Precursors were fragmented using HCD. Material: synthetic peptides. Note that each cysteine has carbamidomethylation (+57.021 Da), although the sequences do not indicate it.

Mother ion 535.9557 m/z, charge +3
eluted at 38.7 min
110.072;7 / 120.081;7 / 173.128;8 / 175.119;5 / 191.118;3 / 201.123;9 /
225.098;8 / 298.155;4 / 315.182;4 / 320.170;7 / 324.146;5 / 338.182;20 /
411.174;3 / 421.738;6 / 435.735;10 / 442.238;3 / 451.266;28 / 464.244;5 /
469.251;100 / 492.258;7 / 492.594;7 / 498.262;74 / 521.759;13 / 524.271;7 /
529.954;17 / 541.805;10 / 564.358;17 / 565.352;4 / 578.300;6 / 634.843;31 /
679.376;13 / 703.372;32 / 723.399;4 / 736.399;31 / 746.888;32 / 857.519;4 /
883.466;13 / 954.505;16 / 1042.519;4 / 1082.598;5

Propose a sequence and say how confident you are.
ISHWKAFGDILYR (confidence 99%)

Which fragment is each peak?
110.072 -> imm(H); 120.081 -> imm(F); 173.128 -> a2; 175.119 -> y1; 201.123 -> b2; 225.098 -> int SH; 315.182 -> int WK; 320.170 -> b3-H2O; 324.146 -> int HW; 338.182 -> b3; 435.735 -> b7 2+; 442.238 -> y7 2+; 451.266 -> y3; 464.244 -> b8 2+; 469.251 -> y11 3+; 498.262 -> y12 3+; 521.759 -> b9 2+; 529.954 -> parent-H2O 3+; 541.805 -> y9 2+; 578.300 -> b10 2+; 634.843 -> b11 2+; 679.376 -> y5; 703.372 -> y11 2+; 723.399 -> b6; 736.399 -> y6; 746.888 -> y12 2+; 883.466 -> y7; 954.505 -> y8; 1042.519 -> b9; 1082.598 -> y9